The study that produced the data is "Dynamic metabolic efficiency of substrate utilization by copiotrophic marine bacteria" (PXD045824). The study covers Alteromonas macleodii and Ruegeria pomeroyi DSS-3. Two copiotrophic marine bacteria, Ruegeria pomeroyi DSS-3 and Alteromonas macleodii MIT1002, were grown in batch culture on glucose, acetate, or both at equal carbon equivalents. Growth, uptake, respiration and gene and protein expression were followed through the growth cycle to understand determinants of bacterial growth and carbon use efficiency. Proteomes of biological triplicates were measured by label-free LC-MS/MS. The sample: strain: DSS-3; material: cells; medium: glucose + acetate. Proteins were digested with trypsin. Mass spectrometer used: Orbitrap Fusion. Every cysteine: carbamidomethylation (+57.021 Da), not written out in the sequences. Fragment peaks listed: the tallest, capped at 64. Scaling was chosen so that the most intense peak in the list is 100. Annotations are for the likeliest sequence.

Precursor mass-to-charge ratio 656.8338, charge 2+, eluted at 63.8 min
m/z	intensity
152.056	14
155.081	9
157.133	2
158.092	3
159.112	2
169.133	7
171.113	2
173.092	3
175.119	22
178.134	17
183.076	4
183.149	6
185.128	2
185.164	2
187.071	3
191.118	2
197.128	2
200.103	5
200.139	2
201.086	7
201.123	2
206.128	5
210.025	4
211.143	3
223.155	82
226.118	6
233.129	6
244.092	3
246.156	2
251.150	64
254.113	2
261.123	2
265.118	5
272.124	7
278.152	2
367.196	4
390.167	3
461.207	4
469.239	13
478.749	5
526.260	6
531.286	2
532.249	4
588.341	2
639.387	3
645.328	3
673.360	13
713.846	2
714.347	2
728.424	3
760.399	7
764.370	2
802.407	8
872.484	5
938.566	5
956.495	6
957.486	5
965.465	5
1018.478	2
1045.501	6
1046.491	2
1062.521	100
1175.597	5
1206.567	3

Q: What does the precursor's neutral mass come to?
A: 1311.653 Da, i.e. (m/z − 1.00728) × 2.

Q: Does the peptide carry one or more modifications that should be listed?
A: Negative.

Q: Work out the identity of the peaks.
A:
1062.52,y9+
223.16,a2+
251.15,b2+
175.12,y1+
673.36,y6+
802.41,y7+
201.09,internal EA
272.12,internal EAA
233.13,internal PY-CO
1045.50,y9-NH3+
183.15,internal LP-CO
965.47,y8+
1175.60,y10+
183.08,internal EA-H2O
390.17,internal PYE
173.09,internal EA-CO
158.09,y1-NH3+
211.14,internal LP
244.09,internal NE
261.12,internal PY
157.13,internal AL-CO
254.11,internal EAA-H2O
185.13,internal AL
764.37,b7-H2O+
531.29,y4+

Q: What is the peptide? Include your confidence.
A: HLPYEAALNER [confident, 99%]

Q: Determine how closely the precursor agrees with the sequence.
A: The error is -3.1 ppm, given a calculated m/z of 656.8359.

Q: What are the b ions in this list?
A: b2.

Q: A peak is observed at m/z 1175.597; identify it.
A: At m/z 1175.597 the ion is y10+, which denotes the last 10 residues (LPYEAALNER), charge 1+.